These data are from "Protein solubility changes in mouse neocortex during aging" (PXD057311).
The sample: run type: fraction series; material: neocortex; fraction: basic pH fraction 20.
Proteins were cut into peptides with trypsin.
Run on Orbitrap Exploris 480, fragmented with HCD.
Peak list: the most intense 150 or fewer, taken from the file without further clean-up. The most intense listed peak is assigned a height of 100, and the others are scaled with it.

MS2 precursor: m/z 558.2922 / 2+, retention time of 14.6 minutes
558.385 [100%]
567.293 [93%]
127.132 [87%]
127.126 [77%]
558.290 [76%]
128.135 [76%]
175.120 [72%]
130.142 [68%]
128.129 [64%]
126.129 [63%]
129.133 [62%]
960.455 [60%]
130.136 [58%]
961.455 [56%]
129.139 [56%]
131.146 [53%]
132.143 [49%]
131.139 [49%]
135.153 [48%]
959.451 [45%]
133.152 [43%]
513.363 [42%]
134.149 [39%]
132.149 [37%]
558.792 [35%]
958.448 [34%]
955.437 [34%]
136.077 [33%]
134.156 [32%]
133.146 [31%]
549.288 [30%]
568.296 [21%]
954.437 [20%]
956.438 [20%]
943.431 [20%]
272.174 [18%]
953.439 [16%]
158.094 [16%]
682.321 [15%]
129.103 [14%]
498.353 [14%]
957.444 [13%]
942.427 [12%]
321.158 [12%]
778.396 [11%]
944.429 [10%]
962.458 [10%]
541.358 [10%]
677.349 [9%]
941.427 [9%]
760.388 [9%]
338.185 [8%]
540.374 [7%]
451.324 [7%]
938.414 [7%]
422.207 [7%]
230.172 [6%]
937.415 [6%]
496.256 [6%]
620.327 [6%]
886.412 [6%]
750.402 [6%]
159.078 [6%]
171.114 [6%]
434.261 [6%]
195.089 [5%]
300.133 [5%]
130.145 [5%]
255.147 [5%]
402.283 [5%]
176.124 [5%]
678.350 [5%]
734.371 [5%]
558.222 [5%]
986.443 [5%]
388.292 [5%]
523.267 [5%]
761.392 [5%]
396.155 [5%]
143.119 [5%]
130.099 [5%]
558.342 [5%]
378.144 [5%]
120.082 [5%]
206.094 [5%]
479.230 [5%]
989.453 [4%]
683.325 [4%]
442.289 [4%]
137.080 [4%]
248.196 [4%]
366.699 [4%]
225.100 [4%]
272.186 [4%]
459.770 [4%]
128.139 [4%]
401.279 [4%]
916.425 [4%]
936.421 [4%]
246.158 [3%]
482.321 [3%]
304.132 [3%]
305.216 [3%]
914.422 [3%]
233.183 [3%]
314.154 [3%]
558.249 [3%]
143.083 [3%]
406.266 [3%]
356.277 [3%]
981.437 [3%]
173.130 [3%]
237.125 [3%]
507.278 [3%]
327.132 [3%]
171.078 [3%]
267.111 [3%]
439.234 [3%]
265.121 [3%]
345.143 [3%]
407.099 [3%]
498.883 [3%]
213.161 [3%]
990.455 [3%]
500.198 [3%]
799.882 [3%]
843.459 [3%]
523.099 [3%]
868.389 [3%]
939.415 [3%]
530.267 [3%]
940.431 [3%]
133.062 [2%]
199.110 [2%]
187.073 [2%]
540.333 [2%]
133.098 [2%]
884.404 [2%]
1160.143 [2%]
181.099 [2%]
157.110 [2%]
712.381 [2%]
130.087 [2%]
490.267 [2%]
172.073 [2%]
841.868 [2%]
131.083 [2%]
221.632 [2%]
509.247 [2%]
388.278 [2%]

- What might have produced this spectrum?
  1. (+304.21)-EDAGTYR: very strong, 99%

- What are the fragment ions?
  126.129 tag reporter; 127.126 tag reporter; 127.132 tag reporter; 128.129 tag reporter; 128.135 tag reporter; 128.139 tag reporter; 129.133 tag reporter; 129.139 tag reporter; 130.136 tag reporter; 130.142 tag reporter; 130.145 tag reporter; 131.139 tag reporter; 131.146 tag reporter; 132.143 tag reporter; 132.149 tag reporter; 133.146 tag reporter; 133.152 tag reporter; 134.149 tag reporter; 134.156 tag reporter; 135.153 tag reporter; 136.077 Y immonium; 137.080 Y immonium iso1; 157.110 y1-H2O; 158.094 y1-NH3; 175.120 y1; 176.124 y1 iso1; 305.216 whole tag; 321.158 y2-NH3; 338.185 y2; 345.143 internal DAGT; 406.266 a1; 422.207 y3-NH3; 434.261 b1; 439.234 y3; 479.230 y4-NH3; 496.256 y4; 549.288 b2; 558.290 parent(2+); 558.792 parent(2+) iso1; 567.293 y5; 568.296 y5 iso1; 620.327 b3; 677.349 b4; 678.350 b4 iso1; 682.321 y6; 683.325 y6 iso1; 750.402 a5; 760.388 b5-H2O; 761.392 b5-H2O iso1; 778.396 b5

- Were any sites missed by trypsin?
  Zero.

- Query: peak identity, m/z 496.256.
  The signal at m/z 496.256 is annotated y4: the last 4 residues (GTYR), charge 1+.

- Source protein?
  Intercellular adhesion molecule 5 (Icam5, Q60625), residues 717 to 723.